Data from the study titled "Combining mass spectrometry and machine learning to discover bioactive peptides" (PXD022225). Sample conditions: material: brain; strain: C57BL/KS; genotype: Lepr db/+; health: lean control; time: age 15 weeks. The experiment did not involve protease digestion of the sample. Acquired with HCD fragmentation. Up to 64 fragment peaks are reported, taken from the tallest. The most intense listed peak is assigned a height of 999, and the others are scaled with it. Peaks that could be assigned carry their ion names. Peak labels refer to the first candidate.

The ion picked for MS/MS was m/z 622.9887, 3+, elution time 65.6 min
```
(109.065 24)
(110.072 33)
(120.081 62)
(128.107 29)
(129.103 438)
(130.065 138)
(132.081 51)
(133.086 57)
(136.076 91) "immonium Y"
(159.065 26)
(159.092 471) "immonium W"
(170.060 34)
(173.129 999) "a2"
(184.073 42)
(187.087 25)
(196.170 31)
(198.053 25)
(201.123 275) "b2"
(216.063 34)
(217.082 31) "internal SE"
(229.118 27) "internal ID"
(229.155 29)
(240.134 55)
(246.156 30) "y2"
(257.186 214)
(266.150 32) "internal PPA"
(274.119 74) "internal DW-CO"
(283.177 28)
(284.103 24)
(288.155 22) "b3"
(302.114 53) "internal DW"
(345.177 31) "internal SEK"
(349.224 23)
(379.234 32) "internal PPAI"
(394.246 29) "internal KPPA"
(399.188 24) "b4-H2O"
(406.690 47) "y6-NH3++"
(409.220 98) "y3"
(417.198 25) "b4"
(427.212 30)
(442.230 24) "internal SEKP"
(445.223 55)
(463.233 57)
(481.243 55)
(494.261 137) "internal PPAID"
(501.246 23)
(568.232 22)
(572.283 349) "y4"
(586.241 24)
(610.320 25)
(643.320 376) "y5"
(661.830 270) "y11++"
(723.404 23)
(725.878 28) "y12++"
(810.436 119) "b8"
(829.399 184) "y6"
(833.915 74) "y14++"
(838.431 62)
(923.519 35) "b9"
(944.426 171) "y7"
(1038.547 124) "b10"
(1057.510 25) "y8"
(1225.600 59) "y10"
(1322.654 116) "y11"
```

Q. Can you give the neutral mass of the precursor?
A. The value is 1865.944 Da, the product of (m/z − 1.00728) and 3.

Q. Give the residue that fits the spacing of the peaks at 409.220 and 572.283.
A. The interval measures 163.063 and matches tyrosine (Y), residue mass 163.063.

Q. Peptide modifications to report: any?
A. No modifications to list.

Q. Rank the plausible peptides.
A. SLSEKPPAIDWAYYRA (99%)

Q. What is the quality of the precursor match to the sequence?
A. The calculated m/z equals 622.9843; accordingly, the error equals +7.0 ppm.

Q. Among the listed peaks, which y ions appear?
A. y2, y3, y4, y5, y6, y7, y8, y10, y11, y12 and y14.

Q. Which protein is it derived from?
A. ATP synthase peripheral stalk subunit d, mitochondrial (Atp5pd, Q9DCX2), residues 44 to 59.

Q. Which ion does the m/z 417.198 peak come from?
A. m/z 417.198 corresponds to b4, i.e. the first 4 residues (SLSE), charge 1+.